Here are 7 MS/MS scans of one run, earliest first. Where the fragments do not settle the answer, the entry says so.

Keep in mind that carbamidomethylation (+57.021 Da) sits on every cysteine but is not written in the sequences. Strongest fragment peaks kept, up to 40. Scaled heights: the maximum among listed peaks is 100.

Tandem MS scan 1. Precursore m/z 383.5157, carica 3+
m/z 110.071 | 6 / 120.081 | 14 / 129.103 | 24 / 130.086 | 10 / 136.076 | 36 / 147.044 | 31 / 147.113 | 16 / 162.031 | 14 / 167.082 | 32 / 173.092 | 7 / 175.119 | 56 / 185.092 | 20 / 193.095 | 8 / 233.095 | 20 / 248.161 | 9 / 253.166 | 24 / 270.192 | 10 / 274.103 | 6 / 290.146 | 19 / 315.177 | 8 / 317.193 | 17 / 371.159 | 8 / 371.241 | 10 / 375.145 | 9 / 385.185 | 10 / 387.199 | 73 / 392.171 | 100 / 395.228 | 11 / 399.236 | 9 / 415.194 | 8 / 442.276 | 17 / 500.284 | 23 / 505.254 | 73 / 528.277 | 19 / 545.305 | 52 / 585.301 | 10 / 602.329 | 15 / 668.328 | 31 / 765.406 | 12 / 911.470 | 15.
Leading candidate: unassigned
Neutral mass: 1147.525 Da

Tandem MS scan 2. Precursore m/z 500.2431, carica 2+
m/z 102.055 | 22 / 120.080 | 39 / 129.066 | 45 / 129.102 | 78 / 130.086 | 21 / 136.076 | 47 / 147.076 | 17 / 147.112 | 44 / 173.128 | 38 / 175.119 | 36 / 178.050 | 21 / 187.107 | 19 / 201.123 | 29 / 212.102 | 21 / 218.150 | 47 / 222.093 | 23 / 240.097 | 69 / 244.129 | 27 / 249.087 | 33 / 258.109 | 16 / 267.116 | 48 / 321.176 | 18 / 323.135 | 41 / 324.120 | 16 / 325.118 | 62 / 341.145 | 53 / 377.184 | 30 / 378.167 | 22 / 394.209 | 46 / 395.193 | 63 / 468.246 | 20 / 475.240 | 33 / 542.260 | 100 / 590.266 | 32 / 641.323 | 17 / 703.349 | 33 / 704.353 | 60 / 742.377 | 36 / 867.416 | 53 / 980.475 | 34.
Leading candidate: not identified
Neutral mass: 998.472 Da

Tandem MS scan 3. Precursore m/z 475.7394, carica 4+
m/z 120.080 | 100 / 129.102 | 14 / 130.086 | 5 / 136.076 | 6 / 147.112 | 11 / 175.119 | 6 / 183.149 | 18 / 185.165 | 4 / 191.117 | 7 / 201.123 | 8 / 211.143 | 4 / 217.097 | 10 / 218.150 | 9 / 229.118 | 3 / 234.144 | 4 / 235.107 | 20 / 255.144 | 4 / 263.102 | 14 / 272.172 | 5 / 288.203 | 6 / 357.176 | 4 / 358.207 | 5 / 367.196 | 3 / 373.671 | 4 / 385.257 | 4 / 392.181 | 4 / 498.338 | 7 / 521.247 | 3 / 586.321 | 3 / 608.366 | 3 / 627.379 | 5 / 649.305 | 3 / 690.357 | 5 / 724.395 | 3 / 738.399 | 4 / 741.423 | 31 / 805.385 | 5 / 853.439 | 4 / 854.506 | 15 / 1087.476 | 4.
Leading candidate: no reliable match
Neutral mass: 1898.928 Da

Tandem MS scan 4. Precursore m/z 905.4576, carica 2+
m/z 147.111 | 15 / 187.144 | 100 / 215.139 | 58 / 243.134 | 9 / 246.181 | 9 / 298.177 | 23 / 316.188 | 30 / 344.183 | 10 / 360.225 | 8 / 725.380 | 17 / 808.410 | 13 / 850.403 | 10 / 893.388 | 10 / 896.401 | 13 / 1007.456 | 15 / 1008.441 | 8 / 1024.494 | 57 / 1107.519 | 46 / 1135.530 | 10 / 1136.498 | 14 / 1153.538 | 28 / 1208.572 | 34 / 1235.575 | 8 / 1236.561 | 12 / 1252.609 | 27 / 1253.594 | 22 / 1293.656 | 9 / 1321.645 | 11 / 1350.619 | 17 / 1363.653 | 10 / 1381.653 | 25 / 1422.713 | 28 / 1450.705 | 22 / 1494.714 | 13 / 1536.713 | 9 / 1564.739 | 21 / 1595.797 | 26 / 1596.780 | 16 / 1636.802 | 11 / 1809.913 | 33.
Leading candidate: none found
Neutral mass: 1808.901 Da

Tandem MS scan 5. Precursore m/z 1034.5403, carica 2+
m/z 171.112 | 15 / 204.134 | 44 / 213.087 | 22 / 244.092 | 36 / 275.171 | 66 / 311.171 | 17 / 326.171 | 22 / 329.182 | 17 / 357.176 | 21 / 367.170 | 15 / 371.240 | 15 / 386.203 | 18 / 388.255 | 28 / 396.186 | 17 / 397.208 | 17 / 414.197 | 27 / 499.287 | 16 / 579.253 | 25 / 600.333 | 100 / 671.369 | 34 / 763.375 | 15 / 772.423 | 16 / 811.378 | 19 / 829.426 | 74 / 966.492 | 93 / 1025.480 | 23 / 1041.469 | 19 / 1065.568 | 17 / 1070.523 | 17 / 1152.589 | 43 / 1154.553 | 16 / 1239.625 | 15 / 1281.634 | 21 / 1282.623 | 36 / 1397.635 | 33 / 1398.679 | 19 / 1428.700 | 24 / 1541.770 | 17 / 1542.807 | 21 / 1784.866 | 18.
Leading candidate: no confident match
Neutral mass: 2067.066 Da

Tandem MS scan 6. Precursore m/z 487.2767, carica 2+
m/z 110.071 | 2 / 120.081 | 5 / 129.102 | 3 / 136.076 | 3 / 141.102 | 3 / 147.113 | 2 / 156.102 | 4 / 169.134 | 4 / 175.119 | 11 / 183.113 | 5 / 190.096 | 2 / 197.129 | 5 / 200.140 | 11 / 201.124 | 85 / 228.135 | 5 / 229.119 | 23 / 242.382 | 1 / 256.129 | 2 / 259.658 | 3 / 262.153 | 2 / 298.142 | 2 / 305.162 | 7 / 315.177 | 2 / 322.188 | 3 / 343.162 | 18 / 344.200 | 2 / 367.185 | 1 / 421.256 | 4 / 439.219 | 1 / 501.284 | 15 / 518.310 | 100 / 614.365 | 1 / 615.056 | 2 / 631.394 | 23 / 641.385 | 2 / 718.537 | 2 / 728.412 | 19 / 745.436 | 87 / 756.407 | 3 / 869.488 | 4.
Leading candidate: DINLPVFR
Reliability: high
Other possibilities: none close
Backbone bonds with an ion: 6 of 7 | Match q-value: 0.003 | Neutral mass: 972.539 Da
Peaks accounted for: 120.081 immonium F, 169.134 int PV-CO, 175.119 y1, 197.129 int PV, 200.140 int IN-CO, 201.124 a2, 228.135 int IN, 229.119 b2, 259.658 y4++, 305.162 y2-NH3, 322.188 y2, 343.162 b3, 421.256 y3, 439.219 b4-NH3, 501.284 y4-NH3, 518.310 y4, 614.365 y5-NH3, 631.394 y5, 728.412 y6-NH3, 745.436 y6

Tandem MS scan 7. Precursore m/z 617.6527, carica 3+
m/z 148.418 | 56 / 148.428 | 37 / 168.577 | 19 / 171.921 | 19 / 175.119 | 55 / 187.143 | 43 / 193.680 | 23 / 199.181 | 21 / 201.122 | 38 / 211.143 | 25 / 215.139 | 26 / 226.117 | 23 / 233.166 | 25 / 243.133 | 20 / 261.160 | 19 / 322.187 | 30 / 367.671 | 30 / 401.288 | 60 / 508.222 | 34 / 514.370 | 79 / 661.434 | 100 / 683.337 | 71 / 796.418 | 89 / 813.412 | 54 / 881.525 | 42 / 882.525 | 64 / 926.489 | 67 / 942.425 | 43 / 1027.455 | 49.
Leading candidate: LAHEQDEFGYFLLLR
Reliability: very high
Other possibilities: none close
Backbone bonds with an ion: 8 of 14 | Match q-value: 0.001 | Neutral mass: 1849.936 Da
Peaks accounted for: 175.119 y1, 226.117 b4++, 322.187 b3, 401.288 y3, 514.370 y4, 661.434 y5, 881.525 y7, 1027.455 b9

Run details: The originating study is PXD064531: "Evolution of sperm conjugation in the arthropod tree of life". Conditions of this sample: organism: Cuerna striata; material: spermatostyles (pooled from several males); extract: SDS-PAGE gel slice, in-gel tryptic digest; fraction: gel slice 3. The digestion used trypsin. Spectra were acquired on Orbitrap Fusion Lumos.